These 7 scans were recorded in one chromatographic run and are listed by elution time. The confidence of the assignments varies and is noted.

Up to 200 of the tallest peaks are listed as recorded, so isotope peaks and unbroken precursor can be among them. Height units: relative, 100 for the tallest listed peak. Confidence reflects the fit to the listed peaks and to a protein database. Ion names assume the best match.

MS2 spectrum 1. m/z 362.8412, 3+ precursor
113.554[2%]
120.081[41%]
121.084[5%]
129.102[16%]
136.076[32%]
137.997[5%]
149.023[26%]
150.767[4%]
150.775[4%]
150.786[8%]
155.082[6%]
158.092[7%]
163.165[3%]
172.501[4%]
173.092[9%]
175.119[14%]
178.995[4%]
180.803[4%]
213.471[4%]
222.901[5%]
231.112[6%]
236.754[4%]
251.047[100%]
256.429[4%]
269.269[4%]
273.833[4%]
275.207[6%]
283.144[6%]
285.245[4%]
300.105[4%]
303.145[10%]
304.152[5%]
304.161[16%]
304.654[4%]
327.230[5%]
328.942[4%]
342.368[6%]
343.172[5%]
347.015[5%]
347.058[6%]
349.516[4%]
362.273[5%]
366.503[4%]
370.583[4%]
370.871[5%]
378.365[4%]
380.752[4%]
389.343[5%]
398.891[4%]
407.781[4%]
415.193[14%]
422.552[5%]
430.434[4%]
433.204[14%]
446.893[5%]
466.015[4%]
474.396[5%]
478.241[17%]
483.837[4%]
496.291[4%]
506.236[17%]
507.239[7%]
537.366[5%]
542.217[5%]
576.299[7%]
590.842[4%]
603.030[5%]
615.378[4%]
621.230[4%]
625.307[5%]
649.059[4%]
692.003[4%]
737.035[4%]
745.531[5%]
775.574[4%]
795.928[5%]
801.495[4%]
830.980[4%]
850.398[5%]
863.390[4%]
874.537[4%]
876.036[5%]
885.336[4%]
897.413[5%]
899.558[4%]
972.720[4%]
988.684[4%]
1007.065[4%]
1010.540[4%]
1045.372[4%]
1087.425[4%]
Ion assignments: -
Match: no peptide assigned
Measured neutral mass: 1085.502 Da

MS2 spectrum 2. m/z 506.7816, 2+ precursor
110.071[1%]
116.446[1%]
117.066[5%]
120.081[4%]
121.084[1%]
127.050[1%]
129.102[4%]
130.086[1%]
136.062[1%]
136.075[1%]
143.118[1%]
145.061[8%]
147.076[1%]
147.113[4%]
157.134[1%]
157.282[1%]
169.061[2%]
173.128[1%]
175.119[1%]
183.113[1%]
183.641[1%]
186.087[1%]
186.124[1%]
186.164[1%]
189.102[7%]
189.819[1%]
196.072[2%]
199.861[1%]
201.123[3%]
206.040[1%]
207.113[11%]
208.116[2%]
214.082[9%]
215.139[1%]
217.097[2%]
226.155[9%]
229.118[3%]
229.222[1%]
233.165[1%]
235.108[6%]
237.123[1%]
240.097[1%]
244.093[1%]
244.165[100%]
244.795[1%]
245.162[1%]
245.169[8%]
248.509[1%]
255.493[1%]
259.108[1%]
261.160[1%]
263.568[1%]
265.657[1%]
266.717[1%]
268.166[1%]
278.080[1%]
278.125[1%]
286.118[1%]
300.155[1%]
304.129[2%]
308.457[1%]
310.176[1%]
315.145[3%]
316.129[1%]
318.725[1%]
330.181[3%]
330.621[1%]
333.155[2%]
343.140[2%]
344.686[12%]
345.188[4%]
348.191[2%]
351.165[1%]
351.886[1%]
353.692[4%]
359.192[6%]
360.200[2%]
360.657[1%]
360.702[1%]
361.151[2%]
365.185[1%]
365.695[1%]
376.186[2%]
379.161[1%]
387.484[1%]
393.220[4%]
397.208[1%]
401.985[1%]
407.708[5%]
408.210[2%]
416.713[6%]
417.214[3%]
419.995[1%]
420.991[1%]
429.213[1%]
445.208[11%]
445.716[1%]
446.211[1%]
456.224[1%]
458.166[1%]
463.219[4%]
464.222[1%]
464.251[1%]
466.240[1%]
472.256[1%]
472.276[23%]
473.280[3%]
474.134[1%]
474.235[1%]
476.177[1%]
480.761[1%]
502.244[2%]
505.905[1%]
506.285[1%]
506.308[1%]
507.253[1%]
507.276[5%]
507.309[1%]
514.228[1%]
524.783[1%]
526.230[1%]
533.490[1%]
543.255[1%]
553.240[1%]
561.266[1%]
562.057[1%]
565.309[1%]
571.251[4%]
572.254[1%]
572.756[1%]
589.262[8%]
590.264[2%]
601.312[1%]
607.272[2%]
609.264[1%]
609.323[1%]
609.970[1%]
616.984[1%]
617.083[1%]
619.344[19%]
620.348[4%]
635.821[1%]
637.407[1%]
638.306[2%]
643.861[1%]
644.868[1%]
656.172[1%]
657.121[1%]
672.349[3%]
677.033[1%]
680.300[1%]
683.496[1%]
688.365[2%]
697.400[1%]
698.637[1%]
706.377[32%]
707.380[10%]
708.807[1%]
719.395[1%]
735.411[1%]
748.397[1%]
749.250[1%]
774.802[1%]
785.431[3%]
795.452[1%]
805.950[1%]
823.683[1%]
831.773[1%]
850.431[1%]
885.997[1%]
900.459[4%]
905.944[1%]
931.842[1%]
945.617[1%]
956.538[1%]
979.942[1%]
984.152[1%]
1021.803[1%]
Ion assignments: -
Match: not identified
Measured neutral mass: 1011.549 Da

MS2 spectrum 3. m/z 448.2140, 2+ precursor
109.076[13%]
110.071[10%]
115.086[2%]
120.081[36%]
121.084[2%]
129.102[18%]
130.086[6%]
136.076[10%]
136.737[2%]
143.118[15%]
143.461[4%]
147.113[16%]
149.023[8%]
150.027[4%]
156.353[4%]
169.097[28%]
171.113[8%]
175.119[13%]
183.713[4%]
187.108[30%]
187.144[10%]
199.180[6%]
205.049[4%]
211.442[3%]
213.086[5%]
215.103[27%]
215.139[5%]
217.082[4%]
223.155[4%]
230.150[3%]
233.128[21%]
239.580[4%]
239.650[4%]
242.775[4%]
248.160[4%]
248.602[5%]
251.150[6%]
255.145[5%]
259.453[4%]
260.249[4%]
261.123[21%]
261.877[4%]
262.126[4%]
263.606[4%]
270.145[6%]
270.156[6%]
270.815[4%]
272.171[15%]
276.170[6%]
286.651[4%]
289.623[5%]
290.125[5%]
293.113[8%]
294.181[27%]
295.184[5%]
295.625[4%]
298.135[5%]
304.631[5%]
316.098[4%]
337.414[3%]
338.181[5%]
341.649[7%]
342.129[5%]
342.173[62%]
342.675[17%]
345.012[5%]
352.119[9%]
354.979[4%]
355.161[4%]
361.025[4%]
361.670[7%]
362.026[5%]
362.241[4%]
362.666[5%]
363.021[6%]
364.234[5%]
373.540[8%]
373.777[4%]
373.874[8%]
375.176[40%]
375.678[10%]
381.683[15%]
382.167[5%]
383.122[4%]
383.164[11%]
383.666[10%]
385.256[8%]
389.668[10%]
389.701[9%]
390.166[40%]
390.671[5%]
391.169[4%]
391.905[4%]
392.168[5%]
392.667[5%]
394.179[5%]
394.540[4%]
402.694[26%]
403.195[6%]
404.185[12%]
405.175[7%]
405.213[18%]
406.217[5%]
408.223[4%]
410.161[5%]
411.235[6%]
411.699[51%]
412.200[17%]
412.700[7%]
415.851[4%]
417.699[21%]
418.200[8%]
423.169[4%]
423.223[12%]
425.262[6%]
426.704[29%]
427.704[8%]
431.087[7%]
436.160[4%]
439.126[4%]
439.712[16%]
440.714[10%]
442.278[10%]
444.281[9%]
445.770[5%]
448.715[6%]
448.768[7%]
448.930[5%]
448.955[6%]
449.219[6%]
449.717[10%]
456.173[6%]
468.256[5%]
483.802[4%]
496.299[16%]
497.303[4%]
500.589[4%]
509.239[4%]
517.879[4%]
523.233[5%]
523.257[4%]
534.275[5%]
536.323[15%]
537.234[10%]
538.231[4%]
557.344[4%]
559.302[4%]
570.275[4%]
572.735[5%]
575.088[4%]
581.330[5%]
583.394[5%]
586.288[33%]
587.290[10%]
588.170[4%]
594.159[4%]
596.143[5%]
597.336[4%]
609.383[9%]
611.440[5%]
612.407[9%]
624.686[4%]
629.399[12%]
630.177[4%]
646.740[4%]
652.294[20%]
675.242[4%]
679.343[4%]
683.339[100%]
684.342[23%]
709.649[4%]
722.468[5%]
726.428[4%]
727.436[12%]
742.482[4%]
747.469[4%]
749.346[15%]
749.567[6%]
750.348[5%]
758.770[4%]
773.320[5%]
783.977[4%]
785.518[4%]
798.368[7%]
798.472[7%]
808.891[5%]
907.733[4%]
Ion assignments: -
Match: none found
Measured neutral mass: 894.413 Da

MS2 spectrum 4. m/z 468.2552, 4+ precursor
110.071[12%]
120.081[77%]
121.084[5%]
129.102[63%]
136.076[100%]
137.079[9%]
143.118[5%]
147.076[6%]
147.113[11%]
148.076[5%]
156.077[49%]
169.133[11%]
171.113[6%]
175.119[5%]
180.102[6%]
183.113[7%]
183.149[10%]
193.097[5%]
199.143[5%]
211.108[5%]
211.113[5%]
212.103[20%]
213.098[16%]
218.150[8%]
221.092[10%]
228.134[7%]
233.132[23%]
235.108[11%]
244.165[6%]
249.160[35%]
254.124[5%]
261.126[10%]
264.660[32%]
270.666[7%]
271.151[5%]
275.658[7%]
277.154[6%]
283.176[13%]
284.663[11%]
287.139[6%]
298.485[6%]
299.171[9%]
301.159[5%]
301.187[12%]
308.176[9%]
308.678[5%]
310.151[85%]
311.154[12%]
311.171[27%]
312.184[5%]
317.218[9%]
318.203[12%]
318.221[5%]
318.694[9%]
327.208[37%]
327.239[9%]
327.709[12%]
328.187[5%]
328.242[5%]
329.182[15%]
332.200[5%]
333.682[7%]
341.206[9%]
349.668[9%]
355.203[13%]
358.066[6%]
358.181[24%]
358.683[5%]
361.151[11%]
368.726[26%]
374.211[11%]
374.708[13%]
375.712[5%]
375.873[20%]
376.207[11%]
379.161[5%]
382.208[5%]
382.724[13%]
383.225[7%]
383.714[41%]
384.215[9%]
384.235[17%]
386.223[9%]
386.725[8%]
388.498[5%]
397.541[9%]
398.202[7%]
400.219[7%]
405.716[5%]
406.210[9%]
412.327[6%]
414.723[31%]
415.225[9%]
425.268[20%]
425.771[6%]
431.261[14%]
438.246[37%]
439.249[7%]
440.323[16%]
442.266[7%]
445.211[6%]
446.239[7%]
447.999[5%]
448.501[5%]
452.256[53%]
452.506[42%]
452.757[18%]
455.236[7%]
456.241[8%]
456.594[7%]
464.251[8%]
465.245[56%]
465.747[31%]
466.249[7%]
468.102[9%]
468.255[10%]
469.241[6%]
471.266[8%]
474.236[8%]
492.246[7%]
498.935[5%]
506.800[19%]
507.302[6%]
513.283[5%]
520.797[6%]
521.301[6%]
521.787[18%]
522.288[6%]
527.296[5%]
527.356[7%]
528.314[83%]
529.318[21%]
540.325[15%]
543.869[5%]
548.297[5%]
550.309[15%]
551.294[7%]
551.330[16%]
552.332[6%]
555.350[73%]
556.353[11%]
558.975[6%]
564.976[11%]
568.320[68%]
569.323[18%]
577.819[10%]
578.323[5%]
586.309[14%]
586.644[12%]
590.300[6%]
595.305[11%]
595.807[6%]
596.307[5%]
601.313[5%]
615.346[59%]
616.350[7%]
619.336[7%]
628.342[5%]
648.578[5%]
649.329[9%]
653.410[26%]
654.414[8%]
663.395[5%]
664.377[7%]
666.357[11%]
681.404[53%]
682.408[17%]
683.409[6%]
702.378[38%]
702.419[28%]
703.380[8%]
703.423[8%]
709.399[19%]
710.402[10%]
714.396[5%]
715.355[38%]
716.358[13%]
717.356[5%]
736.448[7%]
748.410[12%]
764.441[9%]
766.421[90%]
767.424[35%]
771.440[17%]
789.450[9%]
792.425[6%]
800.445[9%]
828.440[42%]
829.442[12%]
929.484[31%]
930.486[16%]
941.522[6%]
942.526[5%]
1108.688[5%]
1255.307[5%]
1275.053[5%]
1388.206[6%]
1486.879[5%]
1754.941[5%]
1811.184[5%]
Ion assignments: -
Match: no reliable match
Measured neutral mass: 1868.992 Da

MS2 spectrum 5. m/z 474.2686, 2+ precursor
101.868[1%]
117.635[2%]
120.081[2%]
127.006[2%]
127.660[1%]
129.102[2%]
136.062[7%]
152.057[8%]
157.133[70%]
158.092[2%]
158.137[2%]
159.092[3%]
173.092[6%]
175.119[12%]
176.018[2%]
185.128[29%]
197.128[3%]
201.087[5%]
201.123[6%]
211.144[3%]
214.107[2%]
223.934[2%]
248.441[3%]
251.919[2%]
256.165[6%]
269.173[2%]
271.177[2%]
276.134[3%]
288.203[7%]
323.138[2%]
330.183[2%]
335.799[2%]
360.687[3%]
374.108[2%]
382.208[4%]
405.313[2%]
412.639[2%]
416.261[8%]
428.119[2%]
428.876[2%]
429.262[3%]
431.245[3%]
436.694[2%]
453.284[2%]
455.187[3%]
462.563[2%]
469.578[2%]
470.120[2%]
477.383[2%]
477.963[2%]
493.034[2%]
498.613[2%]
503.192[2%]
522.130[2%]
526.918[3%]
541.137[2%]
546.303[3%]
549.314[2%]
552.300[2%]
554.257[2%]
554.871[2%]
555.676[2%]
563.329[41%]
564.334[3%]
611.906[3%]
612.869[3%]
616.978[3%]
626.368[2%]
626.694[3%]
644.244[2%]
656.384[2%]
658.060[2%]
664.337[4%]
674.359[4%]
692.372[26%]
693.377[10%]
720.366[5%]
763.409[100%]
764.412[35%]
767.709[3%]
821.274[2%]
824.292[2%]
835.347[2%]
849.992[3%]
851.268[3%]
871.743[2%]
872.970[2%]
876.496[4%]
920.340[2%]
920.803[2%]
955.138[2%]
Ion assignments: 763.409 y6; 157.133 a2; 764.412 y6 M+1; 185.128 b2; 175.119 y1; 664.337 y5; 876.496 y7; 382.208 y6++; 276.134 int. QF; 549.314 y4; 120.081 immonium F; 158.137 a2 M+1; 158.092 y1-NH3
Match: ALVDQFVR [fairly high, 85%]
Mass error: -1.0 ppm
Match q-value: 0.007
Measured neutral mass: 946.523 Da

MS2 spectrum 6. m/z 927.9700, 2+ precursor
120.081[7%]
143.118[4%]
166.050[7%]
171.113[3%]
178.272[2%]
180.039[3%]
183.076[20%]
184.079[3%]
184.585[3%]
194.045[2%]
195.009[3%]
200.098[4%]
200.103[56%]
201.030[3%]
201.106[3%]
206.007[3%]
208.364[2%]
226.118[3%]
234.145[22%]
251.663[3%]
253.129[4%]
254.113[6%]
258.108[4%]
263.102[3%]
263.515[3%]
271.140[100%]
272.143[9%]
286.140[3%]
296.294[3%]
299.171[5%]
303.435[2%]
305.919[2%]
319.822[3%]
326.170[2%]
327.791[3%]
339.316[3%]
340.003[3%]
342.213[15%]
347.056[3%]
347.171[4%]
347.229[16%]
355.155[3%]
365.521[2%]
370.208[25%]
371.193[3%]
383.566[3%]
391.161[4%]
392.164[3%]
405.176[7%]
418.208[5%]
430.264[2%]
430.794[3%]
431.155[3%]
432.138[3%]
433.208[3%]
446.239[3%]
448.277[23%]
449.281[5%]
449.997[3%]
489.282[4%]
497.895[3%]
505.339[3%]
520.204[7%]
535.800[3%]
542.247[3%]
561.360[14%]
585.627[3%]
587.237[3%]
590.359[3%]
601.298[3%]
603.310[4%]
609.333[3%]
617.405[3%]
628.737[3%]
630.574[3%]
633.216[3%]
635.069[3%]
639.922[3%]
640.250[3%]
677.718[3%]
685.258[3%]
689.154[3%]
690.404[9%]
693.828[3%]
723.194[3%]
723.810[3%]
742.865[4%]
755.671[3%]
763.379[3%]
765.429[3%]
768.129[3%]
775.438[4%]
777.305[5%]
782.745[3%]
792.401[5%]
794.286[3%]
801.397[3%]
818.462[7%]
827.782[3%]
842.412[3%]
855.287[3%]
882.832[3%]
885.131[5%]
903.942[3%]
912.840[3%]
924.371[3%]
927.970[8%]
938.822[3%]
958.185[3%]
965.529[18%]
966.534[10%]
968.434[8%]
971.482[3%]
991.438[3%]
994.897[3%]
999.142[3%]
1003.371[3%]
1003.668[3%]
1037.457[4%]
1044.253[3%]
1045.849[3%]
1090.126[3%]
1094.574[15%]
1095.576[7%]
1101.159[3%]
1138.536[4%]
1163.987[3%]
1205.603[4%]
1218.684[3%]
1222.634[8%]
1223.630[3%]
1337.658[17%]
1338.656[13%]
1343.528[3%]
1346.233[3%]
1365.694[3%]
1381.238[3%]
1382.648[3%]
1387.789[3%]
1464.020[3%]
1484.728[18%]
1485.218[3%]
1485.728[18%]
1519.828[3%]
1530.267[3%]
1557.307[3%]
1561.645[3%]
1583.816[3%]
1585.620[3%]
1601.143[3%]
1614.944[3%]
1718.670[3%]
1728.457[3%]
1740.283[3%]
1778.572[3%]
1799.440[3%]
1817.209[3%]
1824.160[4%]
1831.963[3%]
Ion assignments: -
Match: no peptide assigned
Measured neutral mass: 1853.925 Da

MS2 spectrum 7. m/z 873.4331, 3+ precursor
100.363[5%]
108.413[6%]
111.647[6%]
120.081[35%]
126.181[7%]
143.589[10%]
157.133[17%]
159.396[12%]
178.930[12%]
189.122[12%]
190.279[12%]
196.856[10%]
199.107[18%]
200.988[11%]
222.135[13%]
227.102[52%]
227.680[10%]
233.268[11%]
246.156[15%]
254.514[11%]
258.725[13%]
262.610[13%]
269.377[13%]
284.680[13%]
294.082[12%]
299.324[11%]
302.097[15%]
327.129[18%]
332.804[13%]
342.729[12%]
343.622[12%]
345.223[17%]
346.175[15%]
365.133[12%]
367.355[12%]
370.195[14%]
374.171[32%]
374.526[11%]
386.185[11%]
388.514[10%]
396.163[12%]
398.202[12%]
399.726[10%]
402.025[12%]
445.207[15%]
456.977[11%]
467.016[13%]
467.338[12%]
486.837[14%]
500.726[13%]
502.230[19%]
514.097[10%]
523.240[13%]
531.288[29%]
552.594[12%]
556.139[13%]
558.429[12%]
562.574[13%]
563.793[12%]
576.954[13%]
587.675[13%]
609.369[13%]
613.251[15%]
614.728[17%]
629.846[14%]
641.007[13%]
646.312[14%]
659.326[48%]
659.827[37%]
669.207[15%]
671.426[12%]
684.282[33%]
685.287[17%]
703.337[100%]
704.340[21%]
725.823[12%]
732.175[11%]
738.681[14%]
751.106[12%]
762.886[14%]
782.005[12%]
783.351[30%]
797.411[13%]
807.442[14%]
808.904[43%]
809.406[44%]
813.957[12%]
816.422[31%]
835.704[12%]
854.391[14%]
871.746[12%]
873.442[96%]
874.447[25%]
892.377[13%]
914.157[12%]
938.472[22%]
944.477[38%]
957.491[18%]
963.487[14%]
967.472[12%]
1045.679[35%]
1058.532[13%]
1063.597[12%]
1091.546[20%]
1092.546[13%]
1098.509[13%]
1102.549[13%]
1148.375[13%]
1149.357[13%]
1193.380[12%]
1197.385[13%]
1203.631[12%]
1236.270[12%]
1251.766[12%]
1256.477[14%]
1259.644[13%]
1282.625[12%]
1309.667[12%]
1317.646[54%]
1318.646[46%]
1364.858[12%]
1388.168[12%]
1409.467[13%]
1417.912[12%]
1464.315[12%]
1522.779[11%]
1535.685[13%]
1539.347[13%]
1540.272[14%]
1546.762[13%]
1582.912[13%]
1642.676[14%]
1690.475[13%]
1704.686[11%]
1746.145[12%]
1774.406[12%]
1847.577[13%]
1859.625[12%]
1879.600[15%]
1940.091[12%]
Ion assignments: -
Match: unassigned
Measured neutral mass: 2617.277 Da

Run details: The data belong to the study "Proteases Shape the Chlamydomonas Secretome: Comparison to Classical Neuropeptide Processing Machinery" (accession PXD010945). Sample from Chlamydomonas reinhardtii. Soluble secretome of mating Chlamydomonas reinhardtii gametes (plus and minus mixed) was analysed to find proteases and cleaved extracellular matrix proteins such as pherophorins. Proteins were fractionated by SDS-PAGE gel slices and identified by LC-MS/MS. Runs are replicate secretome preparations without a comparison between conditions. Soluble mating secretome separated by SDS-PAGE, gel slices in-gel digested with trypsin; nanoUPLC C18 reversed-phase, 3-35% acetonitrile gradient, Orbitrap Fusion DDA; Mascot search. Recorded for this sample: material: soluble secretome of mating gametes; extract: SDS-PAGE gel slice, tryptic digest. The protein sample was treated with trypsin for digestion. Mass spectrometer used: Orbitrap Fusion.